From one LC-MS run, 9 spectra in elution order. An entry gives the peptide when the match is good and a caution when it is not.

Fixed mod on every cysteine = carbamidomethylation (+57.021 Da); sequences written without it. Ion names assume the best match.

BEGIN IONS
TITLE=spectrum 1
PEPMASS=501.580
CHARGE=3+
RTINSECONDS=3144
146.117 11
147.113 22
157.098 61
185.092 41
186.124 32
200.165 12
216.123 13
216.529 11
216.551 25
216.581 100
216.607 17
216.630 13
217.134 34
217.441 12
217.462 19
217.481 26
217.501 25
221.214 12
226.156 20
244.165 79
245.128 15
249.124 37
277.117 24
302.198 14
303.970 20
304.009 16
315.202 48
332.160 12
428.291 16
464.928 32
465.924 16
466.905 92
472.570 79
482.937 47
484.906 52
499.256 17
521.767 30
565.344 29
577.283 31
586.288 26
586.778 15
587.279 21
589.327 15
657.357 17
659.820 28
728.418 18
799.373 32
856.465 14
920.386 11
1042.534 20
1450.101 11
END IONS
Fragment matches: 147.113 -> y1 +K, 244.165 -> y2 +P, 315.202 -> y3 +A, 428.291 -> y4 +I, 565.344 -> y5 +H, 728.418 -> y6 +Y, 856.465 -> y7 +Q, 1042.534 -> y9 +GE, 521.767 -> y9^2, 586.288 -> y10^2 +E, 659.820 -> y11^2 +F, 472.570 -> y12^3 +P, 185.092 -> b2 +SP, 332.160 -> b3 +F, 226.156 -> y2-H2O, 577.283 -> y10-H2O^2, 920.386 -> b8-H2O, 157.098 -> a2
Candidate: SPFEGEQYHIAPK (confident)

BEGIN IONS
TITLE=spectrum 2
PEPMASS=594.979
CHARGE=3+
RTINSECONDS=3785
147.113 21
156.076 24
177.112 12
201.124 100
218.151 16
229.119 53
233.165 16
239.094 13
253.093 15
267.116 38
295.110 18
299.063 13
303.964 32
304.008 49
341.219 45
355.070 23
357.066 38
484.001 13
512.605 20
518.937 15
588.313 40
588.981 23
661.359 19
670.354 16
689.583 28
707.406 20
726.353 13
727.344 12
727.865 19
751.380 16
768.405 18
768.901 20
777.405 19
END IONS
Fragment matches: 147.113 -> y1 +K, 218.151 -> y2 +A, 707.406 -> y6, 670.354 -> y12^2, 727.865 -> y13^2 +D, 777.405 -> y14^2 +V, 229.119 -> b2 +DL, 726.353 -> b13^2, 661.359 -> y12-H2O^2, 768.405 -> y14-H2O^2, 768.901 -> y14-NH3^2, 201.124 -> a2, 253.093 -> internal-DH
Candidate: DLVDHSLGTHTFQLAK isolated at M+1 (probable)

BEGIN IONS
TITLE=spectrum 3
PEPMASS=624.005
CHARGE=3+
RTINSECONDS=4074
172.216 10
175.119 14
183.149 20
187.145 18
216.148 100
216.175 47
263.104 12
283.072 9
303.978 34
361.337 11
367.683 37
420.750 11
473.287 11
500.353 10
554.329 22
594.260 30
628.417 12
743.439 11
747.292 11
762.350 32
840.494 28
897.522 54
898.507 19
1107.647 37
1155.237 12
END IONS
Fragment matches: 175.119 -> y1 +R, 500.353 -> y4 +VLL, 628.417 -> y5 +Q, 743.439 -> y6 +D, 840.494 -> y7 +P, 420.750 -> y7^2, 897.522 -> y8 +G, 1107.647 -> y10 +PL, 554.329 -> y10^2, 594.260 -> b5, 762.350 -> b7 +PA
Candidate: LDNHNPAPLGPDQVLLR isolated at M+1 (confident)

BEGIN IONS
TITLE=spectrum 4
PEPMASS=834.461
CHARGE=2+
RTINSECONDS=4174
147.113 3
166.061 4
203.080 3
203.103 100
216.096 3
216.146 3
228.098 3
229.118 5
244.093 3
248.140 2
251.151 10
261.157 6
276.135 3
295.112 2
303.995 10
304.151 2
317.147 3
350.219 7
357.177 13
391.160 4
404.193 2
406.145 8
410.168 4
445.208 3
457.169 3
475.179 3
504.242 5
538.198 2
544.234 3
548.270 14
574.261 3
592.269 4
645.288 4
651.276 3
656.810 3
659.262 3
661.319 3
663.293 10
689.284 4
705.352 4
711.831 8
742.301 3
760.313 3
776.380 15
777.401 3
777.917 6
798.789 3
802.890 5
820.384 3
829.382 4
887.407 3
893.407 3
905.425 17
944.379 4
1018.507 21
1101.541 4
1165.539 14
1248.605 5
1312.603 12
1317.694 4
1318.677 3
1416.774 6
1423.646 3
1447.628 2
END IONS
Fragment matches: no ion series assigned
Candidate: not identified

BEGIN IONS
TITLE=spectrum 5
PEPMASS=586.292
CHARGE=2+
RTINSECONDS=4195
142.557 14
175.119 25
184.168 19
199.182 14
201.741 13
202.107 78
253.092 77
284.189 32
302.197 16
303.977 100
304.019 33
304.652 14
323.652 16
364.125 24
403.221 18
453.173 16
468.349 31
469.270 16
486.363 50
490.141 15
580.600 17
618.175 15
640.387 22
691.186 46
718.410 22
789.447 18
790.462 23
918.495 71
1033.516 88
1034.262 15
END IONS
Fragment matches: 175.119 -> y1 +R, 718.410 -> y5, 789.447 -> y6 +A, 918.495 -> y7 +E, 1033.516 -> y8 +D, 253.092 -> b2 +HD, 453.173 -> b4 +EA, 364.125 -> b3-H2O
Candidate: HDEAWMILR isolated at M+1 (confident)

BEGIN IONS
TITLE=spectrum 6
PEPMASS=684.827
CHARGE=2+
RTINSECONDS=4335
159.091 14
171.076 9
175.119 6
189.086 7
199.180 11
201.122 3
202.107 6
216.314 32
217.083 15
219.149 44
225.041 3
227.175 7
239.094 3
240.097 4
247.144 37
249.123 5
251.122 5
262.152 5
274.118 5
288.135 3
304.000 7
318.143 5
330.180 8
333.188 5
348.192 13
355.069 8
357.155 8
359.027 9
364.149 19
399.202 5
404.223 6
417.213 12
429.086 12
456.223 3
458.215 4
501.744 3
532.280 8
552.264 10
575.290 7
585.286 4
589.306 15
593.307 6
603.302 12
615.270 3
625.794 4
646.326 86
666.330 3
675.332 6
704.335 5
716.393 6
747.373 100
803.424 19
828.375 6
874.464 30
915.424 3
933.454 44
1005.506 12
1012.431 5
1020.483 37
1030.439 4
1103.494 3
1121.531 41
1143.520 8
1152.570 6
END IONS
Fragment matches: 603.302 -> y5, 716.393 -> y6 +L, 803.424 -> y7 +S, 874.464 -> y8 +A, 1005.506 -> y9 +M, 1152.570 -> y10 +F, 217.083 -> b2 +TD, 364.149 -> b3 +F, 625.794 -> y11-NH3^2, 189.086 -> a2
Candidate: TDFMASLNNDIK (confident)

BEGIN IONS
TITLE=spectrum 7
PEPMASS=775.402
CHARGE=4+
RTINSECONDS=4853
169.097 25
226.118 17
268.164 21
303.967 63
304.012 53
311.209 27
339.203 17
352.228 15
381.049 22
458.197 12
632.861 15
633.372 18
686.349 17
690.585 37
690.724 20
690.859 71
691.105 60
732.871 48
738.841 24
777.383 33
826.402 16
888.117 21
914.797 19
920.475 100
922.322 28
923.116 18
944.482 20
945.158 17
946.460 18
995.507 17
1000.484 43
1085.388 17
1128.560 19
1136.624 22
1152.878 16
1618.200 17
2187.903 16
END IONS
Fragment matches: 1136.624 -> y10, 632.861 -> y11^2 +K, 888.117 -> y23^3, 920.475 -> y24^3 +P, 995.507 -> y27^3 +GPA, 268.164 -> b3 +LGP, 339.203 -> b4 +A, 686.349 -> b13^2, 311.209 -> a4, 226.118 -> internal-GPA
Candidate: LGPAPSVETTRDFLM(ox)SDKPLHLEASLEK isolated at M+1 (likely)

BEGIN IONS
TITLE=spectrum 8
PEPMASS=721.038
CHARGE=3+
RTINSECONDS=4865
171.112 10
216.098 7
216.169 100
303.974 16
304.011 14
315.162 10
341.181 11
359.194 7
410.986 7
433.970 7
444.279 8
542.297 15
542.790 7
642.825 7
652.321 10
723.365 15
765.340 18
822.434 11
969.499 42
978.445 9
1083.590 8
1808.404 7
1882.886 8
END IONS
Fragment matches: 765.340 -> y6, 978.445 -> y8 +NV, 216.098 -> b2 +QS, 315.162 -> b3 +V, 1882.886 -> b17-H2O
Candidate: QSVLGQITNIQNVDM(ox)DQLK isolated at M+1 (possible)

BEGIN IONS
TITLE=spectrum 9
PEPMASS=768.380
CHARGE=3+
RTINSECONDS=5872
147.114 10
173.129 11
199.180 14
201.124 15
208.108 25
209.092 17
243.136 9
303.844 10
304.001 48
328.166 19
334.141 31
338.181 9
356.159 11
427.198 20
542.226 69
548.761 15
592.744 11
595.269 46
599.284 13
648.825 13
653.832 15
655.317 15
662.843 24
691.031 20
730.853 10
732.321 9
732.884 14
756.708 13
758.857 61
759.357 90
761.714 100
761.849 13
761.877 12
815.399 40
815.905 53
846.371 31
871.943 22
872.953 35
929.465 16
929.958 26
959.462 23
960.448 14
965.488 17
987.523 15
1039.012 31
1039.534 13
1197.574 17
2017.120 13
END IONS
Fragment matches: 338.181 -> y2 +YR, 595.269 -> y4 +PC, 732.321 -> y5 +H, 846.371 -> y6 +N, 959.462 -> y7 +I, 548.761 -> y8^2 +H, 1197.574 -> y9 +T, 599.284 -> y9^2, 648.825 -> y10^2 +V, 758.857 -> y12^2 +GY, 815.399 -> y13^2 +I, 871.943 -> y14^2 +L, 929.465 -> y15^2 +D, 208.108 -> b2-H2O, 209.092 -> b2-NH3, 356.159 -> b3-NH3, 427.198 -> b4-NH3, 542.226 -> b5-NH3, 655.317 -> b6-NH3, 662.843 -> b12-H2O^2, 761.714 -> prec-H2O^3, 173.129 -> internal-VT-CO, 201.124 -> internal-VT, 334.141 -> internal-FAD, 759.357 -> y12^2 isotope, 815.905 -> y13^2 isotope, 929.958 -> y15^2 isotope
Candidate: QPFADLIGYVTHINHPCYR isolated at M+2 (probable); or Q(deam)PFADLIGYVTHINHPCYR isolated at M+1 (unlikely)
The 1 Da shift has two readings: isotope or deamidation.

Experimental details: The sample was prepared from Danio rerio. Study of the role of Bbs1/BBSome in zebrafish photoreceptor outer segment protein composition. Outer segments were mechanically isolated and sucrose-gradient enriched from adult (5 month) zygotic bbs1 mutants and wild-type sibling controls (4 pooled samples each) and analysed by label-free quantitative proteomics. Outer segments isolated from dissected retinae, sucrose gradient enrichment, iST kit digestion (trypsin), iRT spike-in; nanoLC C18 (M-Class) on Q Exactive HF-X, DDA top20 HCD, label-free quantification. The sample: material: photoreceptor outer segments (retina); genotype: wild type sibling; time: adult, 5 months; extract: sucrose gradient enriched outer segments. Cleaved with trypsin. Note that fragmentation was by HCD.